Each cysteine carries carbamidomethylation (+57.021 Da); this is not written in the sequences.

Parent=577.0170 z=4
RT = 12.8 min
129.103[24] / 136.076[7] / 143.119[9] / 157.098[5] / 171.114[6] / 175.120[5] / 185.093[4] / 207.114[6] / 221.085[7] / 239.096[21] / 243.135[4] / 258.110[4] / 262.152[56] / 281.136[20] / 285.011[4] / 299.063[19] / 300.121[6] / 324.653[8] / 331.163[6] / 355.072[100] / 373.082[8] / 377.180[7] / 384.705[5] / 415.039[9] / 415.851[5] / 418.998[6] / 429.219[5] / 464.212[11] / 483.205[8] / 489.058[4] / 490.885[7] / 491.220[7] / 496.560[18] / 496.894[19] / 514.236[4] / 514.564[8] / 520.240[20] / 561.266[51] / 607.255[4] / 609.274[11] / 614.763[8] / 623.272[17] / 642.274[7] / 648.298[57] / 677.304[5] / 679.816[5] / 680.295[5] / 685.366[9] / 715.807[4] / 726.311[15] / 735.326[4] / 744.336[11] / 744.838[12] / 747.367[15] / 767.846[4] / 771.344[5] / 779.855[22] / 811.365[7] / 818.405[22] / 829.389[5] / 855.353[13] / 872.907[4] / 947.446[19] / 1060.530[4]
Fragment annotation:
y(1) +R: 175.120
y(2) +S: 262.152
y(3) +D: 377.180
y(4) +S: 464.212
y(5) +P: 561.266
y(5)(2+): 281.136
y(6) +S: 648.298
y(6)(2+): 324.653
y(7) +V: 747.367
y(8) +A: 818.405
y(9) +E: 947.446
y(10) +L: 1060.530
y(14)(2+): 767.846
y(15)(2+) +S: 811.365
y(19)(3+): 677.304
b(11)(2+): 623.272
b(11)(3+): 415.851
b(12)(2+) +L: 679.816
b(13)(2+) +E: 744.336
b(13)(3+): 496.560
b(14)(2+) +A: 779.855
b(14)(3+): 520.240
b(15)(2+) +V: 829.389
b(16)(2+) +S: 872.907
b(11)-NH3(2+): 614.763
b(13)-H2O(2+): 735.326
b(14)-NH3(2+): 771.344
internal AV-CO: 143.119
internal SP-CO: 157.098
internal AV: 171.114
internal SP: 185.093
internal LE: 243.135
internal PSD: 300.121
b(13)(3+) iso1: 496.894
b(13)(2+) iso1: 744.838
Candidate sequences: {"KFSPSHSSM(diox)SHLEAVSPSDSR": "85%"}
Mods: dioxidation on M9
Explained intensity: 58%
Source protein: Histone-lysine N-methyltransferase SETD5 (SETD5, Q9C0A6)
Location: 1129-1149
Taxon: Homo sapiens
Observed mass: 2304.039 Da
Order not shown by the fragments: K1-F2, S3-H6, S8-H11

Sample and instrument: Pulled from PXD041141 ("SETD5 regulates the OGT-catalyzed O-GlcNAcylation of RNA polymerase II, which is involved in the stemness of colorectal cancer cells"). organism=Homo sapiens. Recorded for this sample: strain: HEK293T; material: cells, anti-FLAG immunoprecipitate (SETD5 gel band); genotype: Flag-SETD5 and OGT overexpression; treatment: Thiamet-G (OGA inhibitor); extract: anti-FLAG immunoprecipitation, in-gel tryptic digest. Cleaved with trypsin. The peptide ions were fragmented by HCD; the mass spectrometer was Orbitrap Fusion Lumos.